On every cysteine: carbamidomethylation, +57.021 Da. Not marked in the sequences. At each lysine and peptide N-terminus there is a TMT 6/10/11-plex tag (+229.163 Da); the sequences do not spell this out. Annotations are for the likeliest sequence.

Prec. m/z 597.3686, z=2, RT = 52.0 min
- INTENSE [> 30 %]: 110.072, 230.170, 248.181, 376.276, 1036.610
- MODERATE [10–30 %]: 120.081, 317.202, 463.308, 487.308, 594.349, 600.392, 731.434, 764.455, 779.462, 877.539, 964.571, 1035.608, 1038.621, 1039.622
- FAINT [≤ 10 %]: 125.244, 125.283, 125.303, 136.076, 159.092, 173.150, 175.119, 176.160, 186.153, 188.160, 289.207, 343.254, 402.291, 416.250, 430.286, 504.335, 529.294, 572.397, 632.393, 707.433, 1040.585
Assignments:
376.276  y1 +K
463.308  y2 +S
594.349  y3 +M
707.433  y4 +L
764.455  y5 +G
877.539  y6 +L
317.202  b1 +S
430.286  b2 +L
487.308  b3 +G
600.392  b4 +L
731.434  b5 +M
289.207  a1
402.291  a2
572.397  a4
230.170  intact tag
Assignment: SLGLMSK
Assignment confidence: confident, 99%
Mods: only the fixed ones
Chemical formula: C47[13C]8H98N10[15N]2O14S
Precursor error: -2.4 ppm
Explained intensity: 47%
Cleavages seen: 6 of 6
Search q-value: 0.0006
Measured neutral mass: 1192.723 Da
Residues the ladder does not order: none

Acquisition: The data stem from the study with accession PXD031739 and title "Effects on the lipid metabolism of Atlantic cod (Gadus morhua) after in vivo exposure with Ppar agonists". Taxon: Gadus morhua. Sample details: material: liver. For digestion, trypsin was used. MS2 spectra: HCD, acquired on Q Exactive.